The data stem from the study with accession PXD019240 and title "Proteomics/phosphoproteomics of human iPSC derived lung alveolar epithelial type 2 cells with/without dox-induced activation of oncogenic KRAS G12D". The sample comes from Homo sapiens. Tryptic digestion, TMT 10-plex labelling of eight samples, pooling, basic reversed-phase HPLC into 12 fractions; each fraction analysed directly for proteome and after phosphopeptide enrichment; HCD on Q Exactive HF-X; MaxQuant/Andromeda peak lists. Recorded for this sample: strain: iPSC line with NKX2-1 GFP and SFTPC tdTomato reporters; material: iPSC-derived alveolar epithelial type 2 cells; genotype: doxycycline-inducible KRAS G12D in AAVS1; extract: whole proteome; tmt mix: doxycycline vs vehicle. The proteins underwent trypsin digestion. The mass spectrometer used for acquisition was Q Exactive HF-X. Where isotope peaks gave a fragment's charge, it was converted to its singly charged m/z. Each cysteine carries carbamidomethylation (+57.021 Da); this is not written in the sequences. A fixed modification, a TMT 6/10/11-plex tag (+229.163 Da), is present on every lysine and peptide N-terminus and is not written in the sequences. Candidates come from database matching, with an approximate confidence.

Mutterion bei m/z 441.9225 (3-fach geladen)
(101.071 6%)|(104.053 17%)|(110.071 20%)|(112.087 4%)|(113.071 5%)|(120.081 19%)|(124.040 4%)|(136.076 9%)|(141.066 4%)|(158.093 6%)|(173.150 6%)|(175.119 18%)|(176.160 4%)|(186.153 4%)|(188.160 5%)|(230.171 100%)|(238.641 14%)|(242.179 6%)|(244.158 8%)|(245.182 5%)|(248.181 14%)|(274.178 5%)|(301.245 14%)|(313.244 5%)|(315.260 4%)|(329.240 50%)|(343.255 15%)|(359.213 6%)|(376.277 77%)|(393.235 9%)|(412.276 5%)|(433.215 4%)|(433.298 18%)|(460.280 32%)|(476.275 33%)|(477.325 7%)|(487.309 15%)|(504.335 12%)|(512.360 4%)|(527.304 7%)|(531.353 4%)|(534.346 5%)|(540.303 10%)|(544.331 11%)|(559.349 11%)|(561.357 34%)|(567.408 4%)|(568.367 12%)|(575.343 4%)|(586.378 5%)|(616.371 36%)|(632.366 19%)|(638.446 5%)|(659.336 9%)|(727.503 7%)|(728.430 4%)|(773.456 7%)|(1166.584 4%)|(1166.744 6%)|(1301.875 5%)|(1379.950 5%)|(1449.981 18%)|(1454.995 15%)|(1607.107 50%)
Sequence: VM(ox)TWQGK
Match confidence: 98%
Also possible: none
PTMs: oxidation on M2
Chemical formula: C54[13C]8H100N12[15N]2O15S
Mass error: +2.6 ppm
Matched intensity: 41%
Backbone bonds with an ion: 5 of 6
Species: Homo sapiens
Peak annotations: 101.071 = imm Q, 104.053 = imm M, 230.171 = tag ion, 301.245 = a1, 329.240 = b1, 376.277 = y1, 412.276 = b2-CH4SO, 433.298 = y2, 476.275 = b2, 544.331 = y3-NH3, 561.357 = y3